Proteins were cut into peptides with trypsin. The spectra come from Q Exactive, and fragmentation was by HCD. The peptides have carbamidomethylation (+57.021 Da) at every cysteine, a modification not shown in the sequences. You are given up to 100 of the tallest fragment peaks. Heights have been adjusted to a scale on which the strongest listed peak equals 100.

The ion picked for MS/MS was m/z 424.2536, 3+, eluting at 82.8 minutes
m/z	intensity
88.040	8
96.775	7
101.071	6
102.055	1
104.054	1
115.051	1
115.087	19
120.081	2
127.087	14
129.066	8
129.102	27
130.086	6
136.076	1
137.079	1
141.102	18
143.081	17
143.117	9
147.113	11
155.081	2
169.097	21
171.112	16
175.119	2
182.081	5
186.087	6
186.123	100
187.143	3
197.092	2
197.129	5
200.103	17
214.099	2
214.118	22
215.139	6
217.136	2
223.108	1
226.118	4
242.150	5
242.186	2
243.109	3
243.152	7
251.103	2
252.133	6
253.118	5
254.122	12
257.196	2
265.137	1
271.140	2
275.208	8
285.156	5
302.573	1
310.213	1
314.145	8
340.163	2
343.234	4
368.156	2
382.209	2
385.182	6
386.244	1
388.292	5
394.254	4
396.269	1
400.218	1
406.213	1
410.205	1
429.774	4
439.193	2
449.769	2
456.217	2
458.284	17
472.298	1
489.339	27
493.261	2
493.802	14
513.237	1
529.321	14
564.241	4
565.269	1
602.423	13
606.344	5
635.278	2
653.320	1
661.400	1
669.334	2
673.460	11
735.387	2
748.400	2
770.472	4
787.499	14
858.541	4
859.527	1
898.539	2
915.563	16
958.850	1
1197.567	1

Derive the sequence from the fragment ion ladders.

The neutral mass is 1269.739 Da for the 3+ precursor at m/z 424.2536.

From a start of water plus a proton (19.018), the y ions read from the C-terminal end:
y1 147.113: +128.095 = K
y2 275.208: +128.095 = K
y3 388.292: +113.084 = L/I
y4 489.339: +101.047 = T
y5 602.423: +113.084 = L/I
y6 673.460: +71.037 = A
y7 787.499: +114.039 = N
y8 858.541: +71.042 = A
y9 915.563: +57.022 = G
How far from the last y ion to MH+? 355.18 = a gap that this step does not resolve

Stepping through the b ions from the N-terminus, beginning from a proton (1.007):
b2 214.118: +213.111 = a gap consistent with G + R, or N + V
b3 285.156: +71.038 = A
b? 669.334: +384.178 = a gap that this step does not resolve

Joining the ladders at b 285.156 and y 915.563: 71.03 = A

These singly charged ions give only part of the sequence: <gap 213.111>AAGANALTLKK. Each L may be isoleucine.

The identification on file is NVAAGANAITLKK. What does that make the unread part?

213.111 = NV (calculated 213.111)
Peptide mass: 1269.740 Da (calculated).

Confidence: almost certain
Ion assignments:
y1: 147.113
y2: 275.208
y3: 388.292
y4: 489.339
y5: 602.423
y6: 673.460
y7: 787.499
y7++: 394.254
y8: 858.541
y8++: 429.774
y9: 915.563
y9++: 458.284
y10++: 493.802
y11++: 529.321
b2: 214.118
b3: 285.156
b8: 669.334
y1-H2O: 129.102
y1-NH3: 130.086
y2-H2O: 257.196
y7-NH3: 770.472
y9-NH3: 898.539
y9-NH3++: 449.769
b2-NH3: 197.092
a2: 186.123
internal AG-CO: 101.071
internal AA-CO: 115.087
internal AG: 129.066
internal AA: 143.081
internal VA-CO: 143.117
internal VA: 171.112
internal AN: 186.087
internal IT-CO: 187.143
internal IT-H2O: 197.129
internal AAG: 200.103
internal IT: 215.139
internal VAA: 242.150
internal LK: 242.186
internal GAN: 243.109
internal AAGA: 271.140
internal AGAN: 314.145
internal TLK: 343.234
internal NAIT: 400.218